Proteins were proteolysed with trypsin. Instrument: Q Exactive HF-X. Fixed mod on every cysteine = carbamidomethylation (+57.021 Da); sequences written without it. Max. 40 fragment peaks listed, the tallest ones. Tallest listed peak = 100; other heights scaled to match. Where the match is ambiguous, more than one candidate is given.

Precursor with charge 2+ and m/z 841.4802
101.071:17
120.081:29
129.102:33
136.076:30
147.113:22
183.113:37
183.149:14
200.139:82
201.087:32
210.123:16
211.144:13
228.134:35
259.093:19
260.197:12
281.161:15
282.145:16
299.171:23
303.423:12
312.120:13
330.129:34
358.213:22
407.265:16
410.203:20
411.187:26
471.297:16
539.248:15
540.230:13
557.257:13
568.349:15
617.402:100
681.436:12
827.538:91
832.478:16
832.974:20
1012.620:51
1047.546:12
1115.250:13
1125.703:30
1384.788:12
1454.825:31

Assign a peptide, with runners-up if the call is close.
1. QVAEELGQPLPLFIK (confidence 99%)

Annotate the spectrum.
y1 at 147.113; y2 at 260.197; y3 at 407.265; y5 at 617.402; y7 at 827.538; y9 at 1012.620; y10 at 1125.703; y13 at 1454.825; b2 at 228.134; b3 at 299.171; b5 at 557.257; y1-H2O at 129.102; b2-H2O at 210.123; b3-H2O at 281.161; b3-NH3 at 282.145; b4-H2O at 410.203; b4-NH3 at 411.187; b5-H2O at 539.248; b5-NH3 at 540.230; b10-H2O at 1047.546; a1 at 101.071; a2 at 200.139; precursor-H2O++ at 832.478; precursor-NH3++ at 832.974; int(PL-CO) at 183.149; int(AE) at 201.087; int(PL) at 211.144; int(EE) at 259.093; int(AEE-H2O) at 312.120; int(AEE) at 330.129; int(PLF) at 358.213; int(LPLF) at 471.297; int(PLPLF) at 568.349; int(PLPLFI) at 681.436; imm F at 120.081

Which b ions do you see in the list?
b2, b3 and b5.